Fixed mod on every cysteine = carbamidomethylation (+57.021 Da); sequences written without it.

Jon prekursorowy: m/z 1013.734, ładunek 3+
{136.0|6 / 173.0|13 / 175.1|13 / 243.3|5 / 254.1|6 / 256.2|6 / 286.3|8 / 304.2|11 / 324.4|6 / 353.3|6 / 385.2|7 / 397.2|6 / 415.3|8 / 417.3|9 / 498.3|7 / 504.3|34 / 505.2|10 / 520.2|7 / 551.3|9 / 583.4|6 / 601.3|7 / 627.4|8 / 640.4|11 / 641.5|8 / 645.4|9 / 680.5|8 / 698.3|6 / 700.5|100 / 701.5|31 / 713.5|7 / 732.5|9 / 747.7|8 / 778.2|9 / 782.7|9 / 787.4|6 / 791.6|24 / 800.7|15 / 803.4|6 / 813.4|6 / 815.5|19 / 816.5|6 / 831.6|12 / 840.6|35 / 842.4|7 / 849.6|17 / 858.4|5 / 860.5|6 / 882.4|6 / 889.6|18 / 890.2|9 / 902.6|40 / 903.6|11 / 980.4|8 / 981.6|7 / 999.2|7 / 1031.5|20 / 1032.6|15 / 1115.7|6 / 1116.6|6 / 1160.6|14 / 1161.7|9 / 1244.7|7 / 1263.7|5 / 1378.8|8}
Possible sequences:
#1 TALETESQDSAEPS[+79.9663]GS[+79.9663]EEESDPVSLER - 0.55
#2 TALETESQDS[+79.9663]AEPS[+79.9663]GSEEESDPVSLER - 0.20
#3 TALETESQDS[+79.9663]AEPSGS[+79.9663]EEESDPVSLER - 0.15
From protein: Nestin (NES, P48681)
Location: 1483-1509
Protein's organism: Homo sapiens
Peaks accounted for (first sequence):
175.1  y1
304.2  y2
417.3  y3
504.3  y4
700.5  y6
815.5  y7
902.6  y8
1031.5  y9
1160.6  y10
889.6  y15^2
173.0  b2
286.3  b3
415.3  b4
645.4  b6
860.5  b8
397.2  b4-H2O
498.3  b5-H2O
627.4  b6-H2O
842.4  b8-H2O
840.6  y14^2 or y15-H3PO4^2
505.2  y4 13C
701.5  y6 13C
816.5  y7 13C
903.6  y8 13C
1032.6  y9 13C
1161.7  y10 13C

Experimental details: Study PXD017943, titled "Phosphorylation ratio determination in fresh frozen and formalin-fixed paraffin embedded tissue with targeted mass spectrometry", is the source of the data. Taxon: Homo sapiens. Sample conditions: material: fresh frozen brain tissue; clinical group: glioblastoma multiforme. The mass spectrometer used for acquisition was Orbitrap Fusion Lumos. Fragment masses are of low resolution, good to about 0.5 m/z.